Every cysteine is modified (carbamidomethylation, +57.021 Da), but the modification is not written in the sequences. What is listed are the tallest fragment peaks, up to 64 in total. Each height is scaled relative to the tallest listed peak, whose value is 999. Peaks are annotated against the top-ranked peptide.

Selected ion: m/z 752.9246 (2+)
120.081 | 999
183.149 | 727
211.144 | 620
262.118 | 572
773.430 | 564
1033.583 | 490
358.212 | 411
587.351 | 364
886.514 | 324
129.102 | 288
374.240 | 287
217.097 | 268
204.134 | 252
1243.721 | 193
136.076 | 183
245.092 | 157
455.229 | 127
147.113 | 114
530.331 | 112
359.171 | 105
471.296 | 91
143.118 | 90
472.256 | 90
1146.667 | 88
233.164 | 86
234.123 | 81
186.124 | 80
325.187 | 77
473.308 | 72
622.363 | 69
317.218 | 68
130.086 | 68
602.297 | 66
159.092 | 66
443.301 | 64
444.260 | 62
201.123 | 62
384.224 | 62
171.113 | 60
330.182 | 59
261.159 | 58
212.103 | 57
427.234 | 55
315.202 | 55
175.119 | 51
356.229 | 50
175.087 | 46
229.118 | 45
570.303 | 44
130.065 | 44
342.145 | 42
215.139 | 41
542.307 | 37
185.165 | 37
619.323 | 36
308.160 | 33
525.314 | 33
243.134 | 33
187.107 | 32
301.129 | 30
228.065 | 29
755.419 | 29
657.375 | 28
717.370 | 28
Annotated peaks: 147.113 [y1 +K] | 204.134 [y2 +G] | 317.218 [y3 +L] | 374.240 [y4 +G] | 473.308 [y5 +V] | 530.331 [y6 +G] | 587.351 [y7 +G] | 773.430 [y8 +W] | 886.514 [y9 +I] | 1033.583 [y10 +F] | 1146.667 [y11 +L] | 1243.721 [y12 +P] | 622.363 [y12 2+] | 262.118 [b2 +FN] | 359.171 [b3 +P] | 472.256 [b4 +L] | 619.323 [b5 +F] | 129.102 [y1-H2O] | 130.086 [y1-NH3] | 186.124 [y2-H2O] | 187.107 [y2-NH3] | 356.229 [y4-H2O] | 245.092 [b2-NH3] | 342.145 [b3-NH3] | 455.229 [b4-NH3] | 602.297 [b5-NH3] | 234.123 [a2] | 444.260 [a4] | 143.118 [int(GL-CO)] | 171.113 [int(GL)] | 183.149 [int(PL-CO)] | 211.144 [int(PL)] | 212.103 [int(NP)] | 233.164 [int(LF-CO)] | 261.159 [int(LF)] | 301.129 [int(WGG)] | 325.187 [int(NPL)] | 358.212 [int(PLF)] | 471.296 [int(PLFI)] | 657.375 [int(PLFIW)] | 120.081 [imm(F)] | 159.092 [imm(W)]
Proposed sequence: FNPLFIWGGVGLGK - 99%
Mods: none
Calculated mass: 1503.8238 Da
Precursor mass error: +7.2 ppm
Explained intensity: 86%
Cleavages seen: 12 of 13
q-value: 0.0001
Organism: Coprothermobacter proteolyticus
Measured neutral mass: 1503.835 Da
Residues whose order the peaks leave open: F1-N2

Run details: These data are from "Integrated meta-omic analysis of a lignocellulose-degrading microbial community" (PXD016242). The protease used was trypsin. For these measurements the instrument was Q Exactive and fragmentation was done by HCD.